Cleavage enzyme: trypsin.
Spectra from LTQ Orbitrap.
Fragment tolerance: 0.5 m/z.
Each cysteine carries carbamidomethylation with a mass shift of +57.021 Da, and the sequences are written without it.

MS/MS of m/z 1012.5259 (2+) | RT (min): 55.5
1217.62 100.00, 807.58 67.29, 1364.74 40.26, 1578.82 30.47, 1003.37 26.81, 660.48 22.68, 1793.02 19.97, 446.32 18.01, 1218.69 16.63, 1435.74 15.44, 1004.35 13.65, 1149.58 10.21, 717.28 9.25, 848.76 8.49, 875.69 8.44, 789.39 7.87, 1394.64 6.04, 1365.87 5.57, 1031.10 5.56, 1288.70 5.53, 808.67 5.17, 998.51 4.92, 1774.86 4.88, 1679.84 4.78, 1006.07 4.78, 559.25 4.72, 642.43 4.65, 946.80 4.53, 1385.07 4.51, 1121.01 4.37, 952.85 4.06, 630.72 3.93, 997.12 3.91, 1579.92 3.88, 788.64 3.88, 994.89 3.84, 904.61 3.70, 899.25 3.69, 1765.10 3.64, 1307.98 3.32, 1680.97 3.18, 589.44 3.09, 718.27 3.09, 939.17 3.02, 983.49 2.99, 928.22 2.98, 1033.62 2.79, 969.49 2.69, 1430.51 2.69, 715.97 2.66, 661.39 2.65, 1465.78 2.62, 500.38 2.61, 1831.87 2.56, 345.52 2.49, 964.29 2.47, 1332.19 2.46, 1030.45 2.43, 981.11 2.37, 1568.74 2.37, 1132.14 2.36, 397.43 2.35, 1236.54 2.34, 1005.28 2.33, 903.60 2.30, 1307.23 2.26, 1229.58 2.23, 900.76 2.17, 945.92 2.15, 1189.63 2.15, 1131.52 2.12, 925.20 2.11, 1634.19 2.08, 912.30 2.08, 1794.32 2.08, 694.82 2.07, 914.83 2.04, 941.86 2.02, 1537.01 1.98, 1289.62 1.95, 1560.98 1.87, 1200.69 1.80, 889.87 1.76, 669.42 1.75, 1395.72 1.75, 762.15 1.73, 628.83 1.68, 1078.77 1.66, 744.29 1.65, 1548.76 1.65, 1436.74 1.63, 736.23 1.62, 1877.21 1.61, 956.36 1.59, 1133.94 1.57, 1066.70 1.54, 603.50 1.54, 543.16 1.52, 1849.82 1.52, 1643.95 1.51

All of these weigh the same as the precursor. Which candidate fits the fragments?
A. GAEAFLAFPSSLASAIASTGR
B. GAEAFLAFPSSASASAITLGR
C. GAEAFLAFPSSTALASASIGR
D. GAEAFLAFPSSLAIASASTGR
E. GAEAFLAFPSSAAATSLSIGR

Answer: B
Matched b and y ion counts: 17 for A, 29 for B, 19 for C, 17 for D and 20 for E.

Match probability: 0.99
Fragment ions: y13 at 1217.62, b8 at 807.58, y14 at 1364.74, b17 at 1578.82, precursor-H2O^2 at 1003.37, b7 at 660.48, b19 at 1793.02, y4 at 446.32, y13 13C at 1218.69, y15 at 1435.74, b12 at 1149.58, y7 at 717.28, y17^2 at 848.76, y9 or y18-NH3^2 at 875.69, b8-H2O at 789.39, b15 at 1394.64, y14 13C at 1365.87, b8 13C at 808.67, b19-H2O at 1774.86, b18 at 1679.84, y5 at 559.25, b7-H2O at 642.43, b17 13C at 1579.92, y8 at 788.64, b9 at 904.61, b18 13C at 1680.97, b6 at 589.44, y7 13C at 718.27, y11 at 1033.62, b7 13C at 661.39, b16 at 1465.78, b20-H2O at 1831.87, b13 at 1236.54, b12-H2O at 1131.52, b15 13C at 1395.72, y15 13C at 1436.74